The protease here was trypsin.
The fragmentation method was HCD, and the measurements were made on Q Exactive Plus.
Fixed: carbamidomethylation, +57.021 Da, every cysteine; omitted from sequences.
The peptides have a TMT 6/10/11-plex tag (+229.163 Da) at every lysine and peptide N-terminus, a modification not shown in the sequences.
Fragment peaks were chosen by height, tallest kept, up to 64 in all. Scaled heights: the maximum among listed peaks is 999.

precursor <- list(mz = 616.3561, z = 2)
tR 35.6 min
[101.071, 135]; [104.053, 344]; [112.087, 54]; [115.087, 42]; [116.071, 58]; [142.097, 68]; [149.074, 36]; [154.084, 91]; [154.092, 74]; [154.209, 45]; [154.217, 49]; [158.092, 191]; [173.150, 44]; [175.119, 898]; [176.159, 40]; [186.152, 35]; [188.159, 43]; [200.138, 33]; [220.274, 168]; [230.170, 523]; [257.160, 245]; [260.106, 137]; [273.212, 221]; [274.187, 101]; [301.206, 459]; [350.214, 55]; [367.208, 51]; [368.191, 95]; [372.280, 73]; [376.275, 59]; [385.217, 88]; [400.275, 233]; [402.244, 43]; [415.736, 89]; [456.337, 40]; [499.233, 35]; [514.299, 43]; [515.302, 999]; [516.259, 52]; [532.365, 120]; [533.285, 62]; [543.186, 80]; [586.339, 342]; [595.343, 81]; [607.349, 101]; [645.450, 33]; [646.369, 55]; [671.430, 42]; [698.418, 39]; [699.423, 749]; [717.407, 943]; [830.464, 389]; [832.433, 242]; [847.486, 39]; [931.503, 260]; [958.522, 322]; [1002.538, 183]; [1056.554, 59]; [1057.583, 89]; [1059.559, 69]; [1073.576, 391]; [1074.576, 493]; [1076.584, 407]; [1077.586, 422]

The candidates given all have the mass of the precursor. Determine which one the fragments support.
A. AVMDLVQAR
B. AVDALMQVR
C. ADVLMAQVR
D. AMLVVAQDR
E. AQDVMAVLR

B, i.e. AVDALMQVR. b and y ions matched in the spectrum: 6 for A, 16 for B, 10 for C, 4 for D and 4 for E.

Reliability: 99%
Identified fragments: 101.071 [imm. Q], 104.053 [imm. M], 112.087 [imm. R-NH3], 158.092 [y1-NH3], 175.119 [y1], 230.170 [tag ion], 257.160 [y2-NH3], 260.106 [int MQ], 273.212 [a1], 274.187 [y2], 301.206 [b1], 372.280 [a2], 385.217 [y3-NH3], 400.275 [b2], 402.244 [y3], 515.302 [b3], 516.259 [y4-NH3], 533.285 [y4], 586.339 [b4], 607.349 [prec-H2O++], 646.369 [y5], 671.430 [a5], 699.423 [b5], 717.407 [y6], 830.464 [b6], 832.433 [y7], 931.503 [y8], 958.522 [b7], 1057.583 [b8]